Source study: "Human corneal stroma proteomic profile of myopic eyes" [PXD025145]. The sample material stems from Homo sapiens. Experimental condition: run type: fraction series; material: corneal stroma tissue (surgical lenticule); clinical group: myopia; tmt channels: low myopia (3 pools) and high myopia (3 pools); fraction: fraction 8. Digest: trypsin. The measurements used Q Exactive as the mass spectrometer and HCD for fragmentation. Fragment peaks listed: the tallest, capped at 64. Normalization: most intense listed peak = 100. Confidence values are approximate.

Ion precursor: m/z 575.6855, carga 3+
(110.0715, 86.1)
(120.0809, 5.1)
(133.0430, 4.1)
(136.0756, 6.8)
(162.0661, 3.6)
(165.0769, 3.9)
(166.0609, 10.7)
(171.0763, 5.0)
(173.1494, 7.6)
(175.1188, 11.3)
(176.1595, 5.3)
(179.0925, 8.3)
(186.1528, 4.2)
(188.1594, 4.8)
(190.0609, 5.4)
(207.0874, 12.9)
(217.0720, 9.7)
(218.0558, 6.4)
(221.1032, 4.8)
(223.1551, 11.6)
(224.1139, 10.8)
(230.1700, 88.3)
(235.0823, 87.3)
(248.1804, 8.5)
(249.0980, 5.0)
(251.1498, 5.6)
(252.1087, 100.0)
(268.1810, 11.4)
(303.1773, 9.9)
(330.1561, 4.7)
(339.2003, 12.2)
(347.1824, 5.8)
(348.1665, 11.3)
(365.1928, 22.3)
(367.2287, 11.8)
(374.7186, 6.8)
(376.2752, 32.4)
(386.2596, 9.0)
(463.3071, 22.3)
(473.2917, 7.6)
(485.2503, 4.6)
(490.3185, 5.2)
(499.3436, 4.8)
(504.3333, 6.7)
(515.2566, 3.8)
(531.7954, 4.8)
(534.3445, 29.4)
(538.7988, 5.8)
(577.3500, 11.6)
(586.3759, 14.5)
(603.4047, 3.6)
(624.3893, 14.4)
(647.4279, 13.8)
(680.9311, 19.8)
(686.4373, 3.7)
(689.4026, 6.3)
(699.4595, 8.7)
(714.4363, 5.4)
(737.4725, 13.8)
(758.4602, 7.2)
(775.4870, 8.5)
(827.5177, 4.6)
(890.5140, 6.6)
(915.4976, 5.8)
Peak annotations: y(1) 376.2752, y(2) 463.3071, y(3) 534.3445, y(4) 647.4279, y(5) 775.4870, y(6) 890.5140, y(7)^2 624.3893, y(8)^2 680.9311, y(9)^2 737.4725, b(2) 252.1087, b(3) 365.1928, y(2)-H2O^2 223.1551, y(5)-NH3 758.4602, b(2)-NH3 235.0823, b(3)-H2O 347.1824, b(3)-NH3 348.1665, a(2) 224.1139, internal HI 251.1498, internal K[TMT6plex]D 473.2917, internal IK[TMT6plex]D 586.3759, internal IIK[TMT6plex]D 699.4595, internal IK[TMT6plex]DQ 714.4363, imm. H 110.0715, whole tag 230.1700
Best match: NHIIK[TMT6plex]DQLASK[TMT6plex]
Certainty: 99%
Modifications: a TMT 6/10/11-plex tag on K5 and a TMT 6/10/11-plex tag on K11 | Chemical formula: C71[13C]8H135N19[15N]2O21 | Precursor error: -0.2 ppm | Explained intensity: 70% | Cleavages seen: 9 of 10 | Source protein: Transforming growth factor-beta-induced protein ig-h3 (TGFBI, Q15582) | Location: 437-447 | Taxon: Homo sapiens